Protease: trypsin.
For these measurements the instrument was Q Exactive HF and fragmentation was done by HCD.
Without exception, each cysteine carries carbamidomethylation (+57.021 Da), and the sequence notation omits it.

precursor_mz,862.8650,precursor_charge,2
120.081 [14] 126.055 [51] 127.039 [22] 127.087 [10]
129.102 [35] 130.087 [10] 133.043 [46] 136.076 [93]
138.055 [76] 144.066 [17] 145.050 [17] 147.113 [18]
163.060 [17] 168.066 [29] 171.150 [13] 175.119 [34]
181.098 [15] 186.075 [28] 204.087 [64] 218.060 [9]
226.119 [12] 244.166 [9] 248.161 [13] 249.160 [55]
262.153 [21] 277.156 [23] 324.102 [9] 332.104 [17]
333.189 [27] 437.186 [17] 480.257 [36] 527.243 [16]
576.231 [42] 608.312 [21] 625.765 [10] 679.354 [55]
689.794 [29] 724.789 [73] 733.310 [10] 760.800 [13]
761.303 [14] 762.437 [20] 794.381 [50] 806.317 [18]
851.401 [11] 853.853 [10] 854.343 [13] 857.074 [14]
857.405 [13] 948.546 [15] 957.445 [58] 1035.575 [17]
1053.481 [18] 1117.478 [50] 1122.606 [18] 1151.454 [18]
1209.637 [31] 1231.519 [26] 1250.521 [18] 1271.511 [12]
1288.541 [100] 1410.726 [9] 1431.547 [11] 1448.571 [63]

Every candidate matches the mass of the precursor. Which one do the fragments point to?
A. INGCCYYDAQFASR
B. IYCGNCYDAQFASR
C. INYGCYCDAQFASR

Candidate B. Tally of matched b and y ions: 9 for A, 16 for B and 9 for C.

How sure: high, 99%
Annotated peaks: immonium F at 120.08 | immonium C(cam) at 133.04 | immonium Y at 136.08 | y1 at 175.12 | internal-CG at 218.06 | a2 at 249.16 | y2 at 262.15 | b2 at 277.16 | internal-YC at 324.10 | internal-CGN at 332.10 | y3 at 333.19 | b3 at 437.19 | y4 at 480.26 | y5 at 608.31 | y6 at 679.35 | y12 2+ at 724.79 | y7 at 794.38 | y13 2+ at 806.32 | parent-H2O 2+ at 853.85 | parent-NH3 2+ at 854.34 | y8 at 957.45 | y9 at 1117.48 | y10 at 1231.52 | y11-NH3 at 1271.51 | y11 at 1288.54 | y12-NH3 at 1431.55 | y12 at 1448.57